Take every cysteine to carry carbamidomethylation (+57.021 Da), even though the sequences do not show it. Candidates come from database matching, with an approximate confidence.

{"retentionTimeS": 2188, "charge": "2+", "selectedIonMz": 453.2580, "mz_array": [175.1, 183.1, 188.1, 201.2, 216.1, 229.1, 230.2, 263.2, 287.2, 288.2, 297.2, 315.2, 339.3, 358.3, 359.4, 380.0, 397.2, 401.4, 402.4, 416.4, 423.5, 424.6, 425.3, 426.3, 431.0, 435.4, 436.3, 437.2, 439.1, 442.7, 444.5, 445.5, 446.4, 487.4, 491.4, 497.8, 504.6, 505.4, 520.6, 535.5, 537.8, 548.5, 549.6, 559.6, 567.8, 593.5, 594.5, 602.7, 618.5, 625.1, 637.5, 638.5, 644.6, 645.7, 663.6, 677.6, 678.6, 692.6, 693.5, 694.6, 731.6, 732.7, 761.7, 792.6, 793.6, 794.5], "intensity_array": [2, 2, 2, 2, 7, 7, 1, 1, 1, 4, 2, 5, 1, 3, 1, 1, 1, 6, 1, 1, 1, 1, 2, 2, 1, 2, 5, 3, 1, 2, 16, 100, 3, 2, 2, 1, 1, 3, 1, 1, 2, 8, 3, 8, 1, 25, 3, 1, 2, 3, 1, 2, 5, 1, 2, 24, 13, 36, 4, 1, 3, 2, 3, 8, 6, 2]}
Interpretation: IDEFILR (high)
Modified residues: none | Monoisotopic mass: 904.5018 Da | Precursor error: -0.4 ppm | Bonds covered: 6 of 6 | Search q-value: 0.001 | Measured neutral mass: 904.501 Da | Termini: one end was not made by the enzyme
What each peak is: 677.6 [y5], 444.5 [precursor-H2O++], 678.6 [y5 iso1], 548.5 [y4], 792.6 [y6], 229.1 [b2], 401.4 [y3], 288.2 [y2], 358.3 [b3], 505.4 [b4], 549.6 [y4 iso1], 731.6 [b6], 618.5 [b5], 402.4 [y3 iso1], 359.4 [b3 iso1]

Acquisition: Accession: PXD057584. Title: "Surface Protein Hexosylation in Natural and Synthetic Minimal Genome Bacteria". Species in the dataset: Mycoplasmoides genitalium G37 and Mycoplasma mycoides subsp. capri str. GM12. Sample conditions: strain: JCVI-Syn3A; material: membrane-enriched cell fraction; genotype: synthetic minimal genome; medium: SP4 medium with 3 mg/mL maltose; time: stationary phase; extract: trypsin/Lys-C digest, C18 cleanup. Protein cleavage by trypsin. The instrument was LTQ Orbitrap Velos Pro. Fragments were measured at unit resolution, so match them within 0.5 m/z.